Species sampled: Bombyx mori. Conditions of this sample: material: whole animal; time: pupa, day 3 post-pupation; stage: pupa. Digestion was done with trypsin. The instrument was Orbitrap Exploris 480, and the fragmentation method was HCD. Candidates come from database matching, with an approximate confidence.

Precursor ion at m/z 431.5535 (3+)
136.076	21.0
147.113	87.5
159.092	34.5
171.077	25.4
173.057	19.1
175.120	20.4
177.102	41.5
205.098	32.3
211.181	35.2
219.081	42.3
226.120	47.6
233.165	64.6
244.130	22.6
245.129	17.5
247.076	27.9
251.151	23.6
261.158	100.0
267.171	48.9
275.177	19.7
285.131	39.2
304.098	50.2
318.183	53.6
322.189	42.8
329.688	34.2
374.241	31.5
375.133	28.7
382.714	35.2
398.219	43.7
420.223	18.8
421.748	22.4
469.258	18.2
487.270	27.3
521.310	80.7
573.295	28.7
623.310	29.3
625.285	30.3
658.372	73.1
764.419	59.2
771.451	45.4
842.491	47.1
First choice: FGDMALHFLNK 0.99
PTMs: none
Chemical formula: C60H89N15O15S
Monoisotopic mass: 1291.6383 Da
Error: +0.3 ppm
Backbone bonds with an ion: 10 of 10
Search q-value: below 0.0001
Protein match: T-complex protein 1 subunit theta (791084, A1YM11)
Neutral mass: 1291.639 Da
Order not shown by the fragments: none
Fragment matches: y1 +K = 147.113, y2 +N = 261.158, y3 +L = 374.241, y4 +F = 521.310, y5 +H = 658.372, y5^2 = 329.688, y6 +L = 771.451, y7 +A = 842.491, y7^2 = 421.748, y8^2 +M = 487.270, y10^2 +GD = 573.295, b2 +FG = 205.098, y2-NH3 = 244.130, a2 = 177.102, internal GD = 173.057, internal DM-CO = 219.081, internal DM = 247.076, internal LH = 251.151, internal GDM = 304.098, internal ALH = 322.189, internal GDMA = 375.133, internal LHF = 398.219, internal ALHF = 469.258